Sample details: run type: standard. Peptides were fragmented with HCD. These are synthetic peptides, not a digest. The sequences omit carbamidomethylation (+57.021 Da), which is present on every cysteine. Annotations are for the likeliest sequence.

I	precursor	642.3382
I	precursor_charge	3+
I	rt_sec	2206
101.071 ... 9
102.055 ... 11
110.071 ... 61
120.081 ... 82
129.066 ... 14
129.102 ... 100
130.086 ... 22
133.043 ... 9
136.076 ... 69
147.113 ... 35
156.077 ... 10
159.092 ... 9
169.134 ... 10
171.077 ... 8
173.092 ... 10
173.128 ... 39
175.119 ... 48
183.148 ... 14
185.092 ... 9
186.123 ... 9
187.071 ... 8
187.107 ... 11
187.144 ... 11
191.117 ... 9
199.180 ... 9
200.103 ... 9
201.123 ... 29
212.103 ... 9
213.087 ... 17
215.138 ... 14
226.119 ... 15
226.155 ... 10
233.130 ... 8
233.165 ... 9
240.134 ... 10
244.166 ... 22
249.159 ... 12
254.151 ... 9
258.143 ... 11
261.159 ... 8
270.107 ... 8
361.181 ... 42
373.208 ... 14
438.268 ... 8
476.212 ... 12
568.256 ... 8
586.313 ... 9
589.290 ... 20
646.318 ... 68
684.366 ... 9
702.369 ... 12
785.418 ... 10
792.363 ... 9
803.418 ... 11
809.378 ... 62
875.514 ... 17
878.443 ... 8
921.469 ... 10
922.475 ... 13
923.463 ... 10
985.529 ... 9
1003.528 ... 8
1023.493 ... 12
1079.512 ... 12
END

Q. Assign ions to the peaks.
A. a2+ 101.07, immonium E 102.06, b2+ 129.07, immonium Y 136.08, y1+ 175.12, b3+ 200.10, y3+ 361.18, y4+ 476.21, y5+ 589.29, y6+ 646.32, b8-H2O+ 684.37, b8+ 702.37, b9-H2O+ 785.42, y7-NH3+ 792.36, b9+ 803.42, y7+ 809.38, y8+ 922.48, b11-H2O+ 985.53, b11+ 1003.53, y9+ 1023.49

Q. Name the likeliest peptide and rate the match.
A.
* GAATSSKVTVTLYGLDGER [0.99]

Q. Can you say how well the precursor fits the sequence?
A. Computed m/z 642.3373, giving +1.3 ppm error.

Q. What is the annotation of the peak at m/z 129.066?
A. The signal at m/z 129.066 corresponds to b2+, namely the first 2 residues (GA), charge 1+.